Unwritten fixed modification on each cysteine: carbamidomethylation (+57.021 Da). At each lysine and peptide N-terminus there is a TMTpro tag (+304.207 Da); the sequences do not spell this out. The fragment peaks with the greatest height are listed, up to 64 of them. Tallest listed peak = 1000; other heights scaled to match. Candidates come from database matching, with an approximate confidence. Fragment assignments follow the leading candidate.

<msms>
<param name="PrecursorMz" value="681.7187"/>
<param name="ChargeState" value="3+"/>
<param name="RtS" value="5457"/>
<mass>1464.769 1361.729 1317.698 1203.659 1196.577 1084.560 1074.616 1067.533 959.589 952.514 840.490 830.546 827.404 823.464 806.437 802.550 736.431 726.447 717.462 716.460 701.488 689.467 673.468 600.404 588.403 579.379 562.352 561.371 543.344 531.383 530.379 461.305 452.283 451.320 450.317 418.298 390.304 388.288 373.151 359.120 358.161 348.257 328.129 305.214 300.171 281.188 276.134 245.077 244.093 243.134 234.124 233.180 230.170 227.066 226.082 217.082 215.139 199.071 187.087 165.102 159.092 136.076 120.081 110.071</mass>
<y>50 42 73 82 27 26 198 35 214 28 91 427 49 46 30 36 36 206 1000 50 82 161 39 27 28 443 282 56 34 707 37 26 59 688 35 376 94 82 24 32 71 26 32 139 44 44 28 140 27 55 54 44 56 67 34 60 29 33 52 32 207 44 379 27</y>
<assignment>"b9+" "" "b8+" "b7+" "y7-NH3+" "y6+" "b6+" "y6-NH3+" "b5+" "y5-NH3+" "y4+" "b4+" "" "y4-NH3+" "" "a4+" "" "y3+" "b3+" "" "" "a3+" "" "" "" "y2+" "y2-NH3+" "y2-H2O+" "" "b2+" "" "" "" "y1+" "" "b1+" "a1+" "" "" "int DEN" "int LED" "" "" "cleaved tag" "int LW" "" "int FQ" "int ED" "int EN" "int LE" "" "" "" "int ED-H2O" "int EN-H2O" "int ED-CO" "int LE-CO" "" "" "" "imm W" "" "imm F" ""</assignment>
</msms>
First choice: ILWLEDENFQK, probability 99%
PTMs: only the fixed ones
Error: +0.4 ppm
Share of listed intensity explained: 86%
Cleavages seen: 10 of 10
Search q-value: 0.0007
Observed mass: 2042.134 Da

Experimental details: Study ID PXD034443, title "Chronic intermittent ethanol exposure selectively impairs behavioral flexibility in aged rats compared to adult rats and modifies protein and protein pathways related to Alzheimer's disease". The sample originates from Rattus norvegicus. Experimental condition: material: hippocampus; time: aged (70 weeks old at start); tmt mix: ethanol gavage and water gavage rats; fraction: 8. The digesting enzyme was trypsin. Spectra were acquired on Q Exactive HF.